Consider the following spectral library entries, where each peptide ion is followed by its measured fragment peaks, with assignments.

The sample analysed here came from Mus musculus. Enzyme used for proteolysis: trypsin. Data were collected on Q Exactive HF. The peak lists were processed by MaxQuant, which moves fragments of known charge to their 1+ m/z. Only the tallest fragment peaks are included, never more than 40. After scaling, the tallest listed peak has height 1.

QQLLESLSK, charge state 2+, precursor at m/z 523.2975
84.04	0.141 (imm(E-H2O))
84.08	0.157 (imm(K-NH3))
85.01	0.148
86.10	0.873 (imm(L/I))
92.02	0.156
120.08	0.104
129.07	0.117
129.10	0.184 (y1-H2O)
135.05	0.982
144.05	0.205
147.11	0.177 (y1)
160.04	0.118
167.02	0.173
167.05	0.100
171.15	0.418
173.13	0.137
178.05	1.000
199.14	0.313
199.18	0.182
201.12	0.112
204.13	0.093
210.02	0.750
212.02	0.124
227.18	0.089
234.14	0.219 (y2)
239.11	0.135 (b2-H2O)
240.10	0.174 (b2-NH3)
284.12	0.082
299.06	0.197
301.06	0.326
303.06	0.147
353.18	0.162 (b3-NH3)
434.26	0.151 (y4)
447.25	0.088
563.30	0.155 (y5)
619.30	0.177
629.34	0.127
676.39	0.139 (y6)
732.38	0.083
1027.57	0.252
Match confidence: almost certain

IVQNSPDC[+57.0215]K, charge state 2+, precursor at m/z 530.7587
84.04	0.149 (imm(Q-NH3))
84.08	0.351 (imm(K-NH3))
86.10	1.000 (imm(L/I))
101.07	0.222 (imm(Q))
110.07	0.057
115.09	0.040
117.10	0.055
129.10	0.290 (y1-H2O)
130.09	0.170 (y1-NH3)
136.06	0.122
136.08	0.044
147.11	0.203 (y1)
157.10	0.040
185.16	0.702 (a2)
213.16	0.189 (b2)
226.08	0.056
228.13	0.082 (VQ internal)
240.13	0.061
242.15	0.044
250.02	0.076
251.10	0.043
258.14	0.271
276.16	0.111
289.13	0.057 (y2-H2O)
302.05	0.509
304.04	0.063
304.07	0.095
307.14	0.422 (y2)
341.22	0.043 (b3)
408.07	0.069
422.17	0.043 (y3)
501.21	0.039 (y4-H2O)
519.22	0.267 (y4)
524.21	0.042
569.27	0.154
606.26	0.093 (y5)
720.30	0.112 (y6)
783.36	0.242
830.35	0.127 (y7-H2O)
831.33	0.098 (y7-NH3)
Match confidence: almost certain

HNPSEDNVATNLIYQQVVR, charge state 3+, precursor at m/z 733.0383
156.08	0.036
158.10	0.051
159.09	0.149
171.11	0.098 (VA internal)
175.12	0.108 (y1)
176.11	0.080
177.10	0.080
178.05	0.121
187.11	0.049
210.02	0.078
217.08	0.045 (SE internal)
221.13	1.000
228.13	0.050 (NL internal)
246.12	0.048
246.18	0.111
249.12	0.176
252.11	0.130 (b2)
270.18	0.039
274.12	0.039 (b5-H2O++)
274.19	0.042 (y2)
339.17	0.049
373.26	0.037 (y3)
432.26	0.104
501.31	0.051 (y4)
547.29	0.082
629.37	0.094 (y5)
792.44	0.500 (y6)
794.30	0.246 (b7)
841.40	0.045
893.38	0.193 (b8)
905.52	0.316 (y7)
964.41	0.078 (b9)
1000.42	0.049
1018.60	0.058 (y8)
1132.64	0.076 (y9)
1179.50	0.036 (b11)
1216.48	0.144
1217.50	0.086
1218.47	0.038
1233.70	0.041 (y10)
Match confidence: almost certain

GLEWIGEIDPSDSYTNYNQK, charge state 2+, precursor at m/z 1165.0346
171.11	0.338 (b2)
178.05	0.120
210.02	0.154
255.15	0.055
270.12	0.062
272.17	0.175
277.15	0.074
288.13	0.053 (EW-CO internal)
298.12	0.111 (EW-H2O internal)
300.12	0.081
300.15	0.449 (b3)
316.13	0.198 (EW internal)
368.22	0.165
384.19	0.074
389.22	0.070 (y3)
429.21	0.059 (LEW internal)
440.23	0.050
441.21	0.234
458.24	0.166 (a4)
468.22	0.138 (b4-H2O)
486.23	0.438 (b4)
497.27	0.062
550.21	0.052
554.30	0.142
571.32	0.088 (a5)
599.32	0.175 (b5)
608.41	0.052
666.32	0.060 (y5)
672.30	0.058
767.37	0.287 (y6)
785.38	0.077 (b7)
930.43	0.089 (y7)
1017.47	0.162 (y8)
1132.48	0.077 (y9)
1299.54	0.132 (y11-NH3)
1300.58	0.062
1316.57	1.000 (y11)
1404.21	0.052
1431.60	0.226 (y12)
1730.73	0.192 (y15)
Match confidence: almost certain

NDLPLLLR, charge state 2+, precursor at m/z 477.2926
70.07	0.234 (imm(P))
72.08	0.070
85.01	0.052
86.10	0.862 (imm(L/I))
87.04	0.059
87.06	0.066 (a1)
88.04	0.065 (imm(D))
89.06	1.000
120.08	0.249
133.09	0.729
136.08	0.054
155.02	0.083
173.13	0.051
175.12	0.146 (y1)
177.11	0.226
178.05	0.094
183.15	0.070 (LP-CO internal)
184.07	0.100
199.18	0.195 (LL-CO internal)
201.12	0.044
202.08	0.142 (a2)
210.03	0.146
211.14	0.085 (LP internal)
213.05	0.044 (b2-NH3)
223.06	0.044
225.04	0.067
227.17	0.113 (LL internal)
230.08	0.419 (b2)
233.16	0.042
239.10	0.054
240.10	0.048
264.94	0.041
284.12	0.067
299.06	0.052
306.21	0.085 (y5++)
324.23	0.058 (LPL internal)
343.16	0.127 (b3)
401.29	0.080 (y3)
514.37	0.098 (y4)
611.42	0.541 (y5)
Match confidence: almost certain